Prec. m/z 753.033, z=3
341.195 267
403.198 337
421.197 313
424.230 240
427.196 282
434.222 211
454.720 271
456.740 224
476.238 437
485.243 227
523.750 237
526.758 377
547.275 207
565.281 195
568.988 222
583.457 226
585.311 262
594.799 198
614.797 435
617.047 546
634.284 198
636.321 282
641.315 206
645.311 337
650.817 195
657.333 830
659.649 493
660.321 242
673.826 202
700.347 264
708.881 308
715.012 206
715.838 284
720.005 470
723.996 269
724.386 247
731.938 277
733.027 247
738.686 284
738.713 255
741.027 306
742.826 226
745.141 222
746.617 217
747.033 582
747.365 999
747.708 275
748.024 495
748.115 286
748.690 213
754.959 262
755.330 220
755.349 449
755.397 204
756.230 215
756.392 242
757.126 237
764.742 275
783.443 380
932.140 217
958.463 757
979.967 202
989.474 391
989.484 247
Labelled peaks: y7 = 958.46, y20³⁺ = 700.35, b7 = 657.33, b11²⁺ = 485.24, b14²⁺ +TGT = 614.80, b11-H2O²⁺ = 476.24, b12-H2O²⁺ = 526.76, b15-H2O²⁺ = 641.32, b20-H2O²⁺ = 979.97, parent-H2O³⁺ = 747.03, parent-NH3³⁺ = 747.37, PRS internal = 341.20
Proposed sequence: SAPRSTGPGTGTGTAYDRKDYV
Estimated confidence: low
Observed mass: 2256.077 Da

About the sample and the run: In terms of species, the sample is from Mus musculus. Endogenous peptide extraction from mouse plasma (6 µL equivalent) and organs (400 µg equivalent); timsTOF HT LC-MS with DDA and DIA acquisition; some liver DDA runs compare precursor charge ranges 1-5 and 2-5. Sample details: material: liver; extract: endogenous peptide extract. Take into account that no protease digestion was applied to these peptides. Mass spectrometer used: timsTOF HT.